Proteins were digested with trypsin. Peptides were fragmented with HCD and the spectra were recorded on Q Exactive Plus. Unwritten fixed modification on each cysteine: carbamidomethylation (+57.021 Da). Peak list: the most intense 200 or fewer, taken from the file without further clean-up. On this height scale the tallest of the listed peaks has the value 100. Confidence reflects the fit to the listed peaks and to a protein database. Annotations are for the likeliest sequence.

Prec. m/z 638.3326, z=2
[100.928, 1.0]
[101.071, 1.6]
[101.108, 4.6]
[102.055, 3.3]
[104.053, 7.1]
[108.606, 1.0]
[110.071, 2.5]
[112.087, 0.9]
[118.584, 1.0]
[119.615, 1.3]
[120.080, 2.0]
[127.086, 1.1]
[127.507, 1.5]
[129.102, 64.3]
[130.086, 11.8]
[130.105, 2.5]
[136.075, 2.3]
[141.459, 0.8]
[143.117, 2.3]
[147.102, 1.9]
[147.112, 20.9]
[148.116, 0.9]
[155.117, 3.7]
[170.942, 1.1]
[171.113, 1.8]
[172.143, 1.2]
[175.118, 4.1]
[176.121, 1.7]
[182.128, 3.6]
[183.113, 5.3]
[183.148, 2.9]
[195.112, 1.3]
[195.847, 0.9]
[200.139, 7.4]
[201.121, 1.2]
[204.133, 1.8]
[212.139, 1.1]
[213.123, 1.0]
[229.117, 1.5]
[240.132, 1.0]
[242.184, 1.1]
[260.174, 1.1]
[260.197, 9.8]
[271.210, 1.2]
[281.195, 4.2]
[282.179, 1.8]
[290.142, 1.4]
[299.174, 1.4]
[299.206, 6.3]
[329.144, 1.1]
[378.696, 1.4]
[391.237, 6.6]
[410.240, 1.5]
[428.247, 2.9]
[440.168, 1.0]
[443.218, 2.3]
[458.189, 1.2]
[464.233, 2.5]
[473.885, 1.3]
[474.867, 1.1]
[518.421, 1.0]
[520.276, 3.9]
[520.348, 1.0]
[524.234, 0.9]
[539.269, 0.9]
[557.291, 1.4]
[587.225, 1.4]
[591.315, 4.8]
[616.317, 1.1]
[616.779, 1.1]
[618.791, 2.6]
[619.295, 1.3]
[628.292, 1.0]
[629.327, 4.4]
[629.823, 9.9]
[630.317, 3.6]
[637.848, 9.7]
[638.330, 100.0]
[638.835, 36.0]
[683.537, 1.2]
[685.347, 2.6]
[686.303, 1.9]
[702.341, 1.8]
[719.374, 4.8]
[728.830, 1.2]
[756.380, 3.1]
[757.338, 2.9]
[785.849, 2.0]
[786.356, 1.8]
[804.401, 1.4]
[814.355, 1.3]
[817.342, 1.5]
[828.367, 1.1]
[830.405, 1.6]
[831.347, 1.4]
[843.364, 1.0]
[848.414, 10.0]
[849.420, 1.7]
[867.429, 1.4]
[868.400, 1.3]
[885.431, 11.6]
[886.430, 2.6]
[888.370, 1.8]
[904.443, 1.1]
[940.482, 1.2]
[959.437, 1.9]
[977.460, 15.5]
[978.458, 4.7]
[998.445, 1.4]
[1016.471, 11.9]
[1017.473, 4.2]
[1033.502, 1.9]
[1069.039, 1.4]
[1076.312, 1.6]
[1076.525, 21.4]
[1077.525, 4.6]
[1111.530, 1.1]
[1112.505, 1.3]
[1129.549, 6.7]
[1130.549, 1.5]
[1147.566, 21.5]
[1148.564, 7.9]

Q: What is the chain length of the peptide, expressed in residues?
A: Residues: 11.

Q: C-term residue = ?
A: Lysine, written K.

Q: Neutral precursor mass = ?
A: First m/z − 1.00728, then × 2: 1274.651 Da.

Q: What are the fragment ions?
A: 147.112 [y1] | 260.197 [y2] | 391.237 [y3] | 520.276 [y4] | 591.315 [y5] | 719.374 [y6] | 848.414 [y7] | 977.460 [y8] | 1076.525 [y9] | 1147.566 [y10] | 200.139 [b2] | 299.206 [b3] | 428.247 [b4] | 557.291 [b5] | 685.347 [b6] | 756.380 [b7] | 378.696 [b7 2+] | 885.431 [b8] | 443.218 [b8 2+] | 1016.471 [b9] | 1129.549 [b10] | 129.102 [y1-H2O] | 130.086 [y1-NH3] | 242.184 [y2-H2O] | 702.341 [y6-NH3] | 830.405 [y7-H2O] | 959.437 [y8-H2O] | 182.128 [b2-H2O] | 183.113 [b2-NH3] | 281.195 [b3-H2O] | 282.179 [b3-NH3] | 410.240 [b4-H2O] | 867.429 [b8-H2O] | 868.400 [b8-NH3] | 998.445 [b9-H2O] | 1111.530 [b10-H2O] | 101.108 [a1] | 172.143 [a2] | 271.210 [a3] | 629.327 [precursor-H2O 2+] | 629.823 [precursor-NH3 2+] | 638.330 [precursor 2+] | 143.117 [int. AV-CO] | 171.113 [int. AV] | 201.121 [int. VE-CO] | 229.117 [int. VE] | 329.144 [int. EQA] | 458.189 [int. EEQA] | 101.071 [imm Q] | 102.055 [imm E] | 104.053 [imm M] | 130.105 [y1-H2O isotope] | 148.116 [y1 isotope] | 638.835 [precursor 2+ isotope] | 849.420 [y7 isotope] | 886.430 [b8 isotope] | 978.458 [y8 isotope] | 1017.473 [b9 isotope] | 1077.525 [y9 isotope] | 1130.549 [b10 isotope] | 1148.564 [y10 isotope]

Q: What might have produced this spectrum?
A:
- KAVEEQAEMLK | firm

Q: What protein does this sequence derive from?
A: DnaJ homolog subfamily C member 2 (AXG93_641s1050, A0A176W0R4), residues 471 to 481; it is shared, with other genes numbering 1.

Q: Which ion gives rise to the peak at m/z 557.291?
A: At m/z 557.291 the ion is b5, which denotes the first 5 residues (KAVEE), charge 1+.